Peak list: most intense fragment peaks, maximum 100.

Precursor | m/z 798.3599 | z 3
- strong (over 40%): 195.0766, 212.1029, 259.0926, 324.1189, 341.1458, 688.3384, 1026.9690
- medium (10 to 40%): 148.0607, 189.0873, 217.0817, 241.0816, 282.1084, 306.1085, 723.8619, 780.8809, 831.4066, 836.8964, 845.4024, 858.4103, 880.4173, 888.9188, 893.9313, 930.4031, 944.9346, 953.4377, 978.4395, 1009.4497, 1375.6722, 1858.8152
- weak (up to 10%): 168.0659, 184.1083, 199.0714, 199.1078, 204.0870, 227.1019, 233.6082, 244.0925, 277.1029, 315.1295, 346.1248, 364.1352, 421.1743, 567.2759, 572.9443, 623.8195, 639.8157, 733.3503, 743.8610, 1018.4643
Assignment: NPEPPPPRSHYSNIEANESEE, very likely
Mods: none; Bonds covered: 9 of 20; Protein: Calpain small subunit 1 (Capns1, O88456); Taxon: Mus musculus; Stretches of unproven order: N1-P2, P6-E15, N17-E18
Peak annotations: y(1) = 148.0607; a(2) = 184.1083; internal ES-CO = 189.0873; b(2)-NH3 = 195.0766; internal ES-H2O = 199.0714; internal PE-CO = 199.1078; b(2) = 212.1029; internal ES = 217.0817; internal PE = 227.1019; internal NE = 244.0925; y(2)-H2O = 259.0926; y(2) = 277.1029; internal EAN = 315.1295; b(3)-NH3 = 324.1189; b(3) = 341.1458; y(3)-H2O = 346.1248; y(3) = 364.1352; b(4)-NH3 = 421.1743; b(15)(2+) = 858.4103; b(16)(2+) = 893.9313; y(17)(2+) = 978.4395; y(18)(2+) = 1026.9690; y(16) = 1858.8152

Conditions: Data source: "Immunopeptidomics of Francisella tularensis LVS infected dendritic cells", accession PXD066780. No protease was used to prepare these peptides. The instrument used was Q Exactive.